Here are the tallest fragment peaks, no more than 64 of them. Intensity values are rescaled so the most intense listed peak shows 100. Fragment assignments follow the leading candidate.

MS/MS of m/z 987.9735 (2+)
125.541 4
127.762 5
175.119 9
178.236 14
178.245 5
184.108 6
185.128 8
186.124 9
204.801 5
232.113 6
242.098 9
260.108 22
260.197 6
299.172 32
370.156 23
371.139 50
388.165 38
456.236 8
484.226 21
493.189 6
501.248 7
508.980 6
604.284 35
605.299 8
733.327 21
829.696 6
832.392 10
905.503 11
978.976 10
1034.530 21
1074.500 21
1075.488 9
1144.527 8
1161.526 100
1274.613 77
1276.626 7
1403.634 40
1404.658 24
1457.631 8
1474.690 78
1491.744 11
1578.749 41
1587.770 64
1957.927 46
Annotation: y_1 at 175.119, IA internal at 185.128, a_2 at 232.113, b_2-H2O at 242.098, b_2 at 260.108, b_3-H2O at 370.156, b_3-NH3 at 371.139, b_3 at 388.165, b_4-NH3 at 484.226, b_4 at 501.248, y_4 at 604.284, y_5 at 733.327, y_6 at 832.392, prec-H2O 2+ at 978.976, y_8 at 1074.500, y_9 at 1161.526, y_10 at 1274.613, y_11 at 1403.634, y_12 at 1474.690, y_13 at 1587.770
Best match: QMQIAELSNQVEHYER
Confidence: very strong, 99%
Modifications: none
Calculated mass: 1973.9265 Da
Mass error: +3.0 ppm
Bonds covered: 11 of 15
From protein: Protein lava lamp-like (LOC113508037, A0A7E5X0V2)
Position in protein: 1451-1466
Precursor neutral mass: 1973.932 Da

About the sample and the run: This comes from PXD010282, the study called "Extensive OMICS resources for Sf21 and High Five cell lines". The study's record names Spodoptera frugiperda and Trichoplusia ni. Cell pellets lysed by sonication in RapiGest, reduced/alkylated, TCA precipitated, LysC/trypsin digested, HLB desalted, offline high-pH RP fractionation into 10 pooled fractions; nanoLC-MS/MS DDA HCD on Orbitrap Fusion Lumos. Peptides were generated by digestion with trypsin. Fragment m/z values are singly charged equivalents where a charge could be assigned, and as recorded otherwise.